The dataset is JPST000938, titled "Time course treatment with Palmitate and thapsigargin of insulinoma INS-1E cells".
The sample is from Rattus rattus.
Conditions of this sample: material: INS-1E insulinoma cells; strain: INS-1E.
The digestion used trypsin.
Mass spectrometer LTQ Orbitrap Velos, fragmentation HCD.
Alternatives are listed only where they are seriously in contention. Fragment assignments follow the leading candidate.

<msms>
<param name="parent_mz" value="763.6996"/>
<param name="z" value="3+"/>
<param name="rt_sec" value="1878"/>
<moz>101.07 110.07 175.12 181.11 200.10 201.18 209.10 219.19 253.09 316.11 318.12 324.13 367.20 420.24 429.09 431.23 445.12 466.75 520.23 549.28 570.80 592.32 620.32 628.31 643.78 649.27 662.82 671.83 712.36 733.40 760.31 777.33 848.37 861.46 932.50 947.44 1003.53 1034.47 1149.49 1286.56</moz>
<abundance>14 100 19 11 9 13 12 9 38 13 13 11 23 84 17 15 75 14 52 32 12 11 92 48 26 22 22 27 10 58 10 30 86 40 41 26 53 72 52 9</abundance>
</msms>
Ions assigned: Q immonium = 101.07, H immonium = 110.07, y1 = 175.12, int AH-28 = 181.11, int QA = 200.10, int AH = 209.10, int HD = 253.09, y2-17 = 318.12, int AHD = 324.13, b1 = 420.24, y4 = 520.23, b2 = 549.28, b8(2+) = 570.80, a3 = 592.32, b3 = 620.32, b9(2+) = 628.31, y11(2+) = 643.78, y5 = 649.27, b10-18(2+) = 662.82, b10(2+) = 671.83, b11-18(2+) = 712.36, b4 = 733.40, y6-17 = 760.31, y6 = 777.33, y7 = 848.37, b5 = 861.46, b6 = 932.50, y8 = 947.44, b7 = 1003.53, y9 = 1034.47, y10 = 1149.49, y11 = 1286.56
Rank 1: (itraq8)-N(deam)EAIQAAHDSVAQEGQC(cam)R
Confidence: 99%
PTMs: an iTRAQ 8-plex tag on the N-terminus, deamidation on N1 and carbamidomethylation on C17; Mass error: +0.5 ppm; Explained intensity: 86%; Cleavages seen: 15 of 17; Source protein: Ubiquitin carboxyl-terminal hydrolase isozyme L1 (Uchl1, Q00981)